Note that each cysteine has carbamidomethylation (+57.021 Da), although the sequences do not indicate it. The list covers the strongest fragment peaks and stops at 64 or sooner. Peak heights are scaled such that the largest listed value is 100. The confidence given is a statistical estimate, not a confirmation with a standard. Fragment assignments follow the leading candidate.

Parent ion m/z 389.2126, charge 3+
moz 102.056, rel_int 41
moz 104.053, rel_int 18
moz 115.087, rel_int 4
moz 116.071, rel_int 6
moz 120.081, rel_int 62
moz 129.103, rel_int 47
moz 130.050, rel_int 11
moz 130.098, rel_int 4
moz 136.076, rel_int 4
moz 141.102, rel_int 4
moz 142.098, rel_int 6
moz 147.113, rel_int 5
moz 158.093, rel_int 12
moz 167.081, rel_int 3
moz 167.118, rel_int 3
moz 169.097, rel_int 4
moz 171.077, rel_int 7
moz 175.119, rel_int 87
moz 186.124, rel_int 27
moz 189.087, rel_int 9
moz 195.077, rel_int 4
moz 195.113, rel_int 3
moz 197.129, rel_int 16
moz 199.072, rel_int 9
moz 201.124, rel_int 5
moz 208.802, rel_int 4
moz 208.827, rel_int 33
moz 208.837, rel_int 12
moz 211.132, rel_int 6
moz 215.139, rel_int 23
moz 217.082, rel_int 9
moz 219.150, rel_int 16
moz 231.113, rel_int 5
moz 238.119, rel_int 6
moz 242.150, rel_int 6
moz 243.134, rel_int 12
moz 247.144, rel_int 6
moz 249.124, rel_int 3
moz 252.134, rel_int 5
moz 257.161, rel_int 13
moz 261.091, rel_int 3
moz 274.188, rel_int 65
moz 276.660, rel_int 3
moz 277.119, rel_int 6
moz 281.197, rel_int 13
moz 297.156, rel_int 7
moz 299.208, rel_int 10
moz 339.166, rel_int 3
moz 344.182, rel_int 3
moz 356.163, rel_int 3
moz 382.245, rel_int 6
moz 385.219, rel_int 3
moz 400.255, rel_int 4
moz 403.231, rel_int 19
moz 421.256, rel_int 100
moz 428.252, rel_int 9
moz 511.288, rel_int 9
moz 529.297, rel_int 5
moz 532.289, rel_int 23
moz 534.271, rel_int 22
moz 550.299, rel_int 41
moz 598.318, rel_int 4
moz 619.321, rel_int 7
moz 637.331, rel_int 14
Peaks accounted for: y1 175.119; y2 274.188; y3 421.256; y3^2 211.132; y4 550.299; y5 637.331; b2 186.124; b3 299.208; b4 428.252; b5 529.297; y1-NH3 158.093; y2-NH3 257.161; y4-H2O 532.289; y5-H2O 619.321; b2-NH3 169.097; b3-H2O 281.197; b3-H2O^2 141.102; b5-H2O 511.288; b6-H2O 598.318; a4 400.255; internal TS-H2O 171.077; internal TS 189.087; internal SE-H2O 199.072; internal IE-CO 215.139; internal SE 217.082; internal FV-CO 219.150; internal IE 243.134; internal FV 247.144; internal EF-CO 249.124; internal EF 277.119; internal IET 344.182; E immonium 102.056; F immonium 120.081
Proposed peptide: GKIETSEFVR
Confidence in the match: almost certain
Mods: none
Calculated mass: 1164.6139 Da
Intensity explained: 70%
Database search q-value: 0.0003

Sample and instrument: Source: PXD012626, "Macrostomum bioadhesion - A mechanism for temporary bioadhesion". The biological material was derived from Macrostomum lignano. Recorded for this sample: strain: DV1; material: tail tissue; extract: deglycosylated. The digest was prepared with trypsin. Recorded with HCD fragmentation (instrument: Q Exactive).